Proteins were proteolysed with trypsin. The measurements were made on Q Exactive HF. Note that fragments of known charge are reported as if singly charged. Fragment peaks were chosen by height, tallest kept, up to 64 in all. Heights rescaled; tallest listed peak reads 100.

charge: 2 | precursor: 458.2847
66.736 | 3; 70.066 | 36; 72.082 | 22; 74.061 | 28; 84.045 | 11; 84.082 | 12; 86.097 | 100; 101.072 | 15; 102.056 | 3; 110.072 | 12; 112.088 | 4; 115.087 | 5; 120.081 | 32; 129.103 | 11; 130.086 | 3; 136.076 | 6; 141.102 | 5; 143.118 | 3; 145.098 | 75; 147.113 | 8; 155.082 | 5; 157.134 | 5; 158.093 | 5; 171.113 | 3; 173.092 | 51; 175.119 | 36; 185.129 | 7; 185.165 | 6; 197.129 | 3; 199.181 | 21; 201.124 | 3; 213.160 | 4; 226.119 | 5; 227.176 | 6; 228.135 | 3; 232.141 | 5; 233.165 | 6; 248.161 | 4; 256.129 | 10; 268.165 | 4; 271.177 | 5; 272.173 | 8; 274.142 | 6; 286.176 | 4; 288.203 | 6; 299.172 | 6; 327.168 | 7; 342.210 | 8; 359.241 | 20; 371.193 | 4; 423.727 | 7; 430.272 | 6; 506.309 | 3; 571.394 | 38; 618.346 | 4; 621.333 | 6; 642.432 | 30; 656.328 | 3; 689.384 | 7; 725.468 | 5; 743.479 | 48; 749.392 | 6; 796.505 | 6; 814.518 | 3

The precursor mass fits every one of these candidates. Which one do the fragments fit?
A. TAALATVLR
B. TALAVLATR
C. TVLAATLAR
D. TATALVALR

D, which is TATALVALR. Count of matched b and y ions: 5 for A, 5 for B, 4 for C and 9 for D.

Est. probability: 0.99
Assigned peaks: 175.119 (y1) | 288.203 (y2) | 359.241 (y3) | 571.394 (y5) | 642.432 (y6) | 743.479 (y7) | 814.518 (y8) | 173.092 (b2) | 274.142 (b3) | 158.093 (y1-17) | 271.177 (y2-17) | 725.468 (y7-18) | 796.505 (y8-18) | 155.082 (b2-18) | 256.129 (b3-18) | 327.168 (b4-18) | 74.061 (a1) | 145.098 (a2) | 143.118 (int(VA-28)) | 157.134 (int(AL-28)) | 171.113 (int(VA)) | 185.129 (int(AL)) | 185.165 (int(LV-28)) | 213.160 (int(LV)) | 268.165 (int(TAL-18)) | 286.176 (int(TAL)) | 72.082 (imm. V) | 86.097 (imm. L/I) | 112.088 (imm. R-17)